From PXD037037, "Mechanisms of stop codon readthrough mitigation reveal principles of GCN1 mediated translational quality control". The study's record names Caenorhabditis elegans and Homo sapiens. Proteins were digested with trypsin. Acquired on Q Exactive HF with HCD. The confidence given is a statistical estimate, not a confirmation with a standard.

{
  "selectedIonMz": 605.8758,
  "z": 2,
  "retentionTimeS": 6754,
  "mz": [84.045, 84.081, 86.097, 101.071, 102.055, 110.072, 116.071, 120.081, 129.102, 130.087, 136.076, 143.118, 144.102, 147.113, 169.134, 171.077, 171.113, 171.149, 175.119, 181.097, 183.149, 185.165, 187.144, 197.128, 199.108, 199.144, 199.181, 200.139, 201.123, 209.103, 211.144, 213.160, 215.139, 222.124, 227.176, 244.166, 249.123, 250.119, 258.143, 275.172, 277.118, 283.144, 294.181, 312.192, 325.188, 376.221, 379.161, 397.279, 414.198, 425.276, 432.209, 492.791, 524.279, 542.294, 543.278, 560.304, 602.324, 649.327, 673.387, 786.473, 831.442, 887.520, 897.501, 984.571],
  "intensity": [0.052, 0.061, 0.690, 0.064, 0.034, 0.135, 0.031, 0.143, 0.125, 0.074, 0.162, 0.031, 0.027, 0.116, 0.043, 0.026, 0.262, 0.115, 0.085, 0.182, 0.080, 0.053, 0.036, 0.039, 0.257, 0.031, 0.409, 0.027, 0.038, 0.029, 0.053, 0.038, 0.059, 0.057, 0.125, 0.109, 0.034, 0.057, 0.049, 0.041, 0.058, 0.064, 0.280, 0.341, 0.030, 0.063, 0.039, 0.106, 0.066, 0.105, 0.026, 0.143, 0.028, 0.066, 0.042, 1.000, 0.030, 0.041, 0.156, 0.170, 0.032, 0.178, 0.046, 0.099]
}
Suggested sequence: LLPTLIPSTQK (99%)
Chemical formula: C56H99N13O16 | Theoretical neutral mass: 1209.7333 Da | Intensity explained: 77% | Protein: DUF7596 domain-containing protein (C01B10.11, Q3Y3Z9) | Protein positions: 162-172 | Organism: Caenorhabditis elegans | Precursor neutral mass: 1209.737 Da
Fragment ions: 147.113 = y1; 275.172 = y2; 376.221 = y3; 560.304 = y5; 673.387 = y6; 786.473 = y7; 887.520 = y8; 984.571 = y9; 492.791 = y9^2; 227.176 = b2; 425.276 = b4; 129.102 = y1-18; 130.087 = y1-17; 258.143 = y2-17; 542.294 = y5-18; 543.278 = y5-17; 199.181 = a2; 397.279 = a4; 171.113 = int. PT-28; 181.097 = int. PT-18; 183.149 = int. LP-28; 187.144 = int. TL-28; 197.128 = int. TL-18; 199.108 = int. PT; 211.144 = int. LP; 215.139 = int. TL; 294.181 = int. LPT-18; 312.192 = int. LPT; 414.198 = int. PSTQ; 84.045 = imm. Q-17; 84.081 = imm. K-17; 86.097 = imm. L/I; 101.071 = imm. Q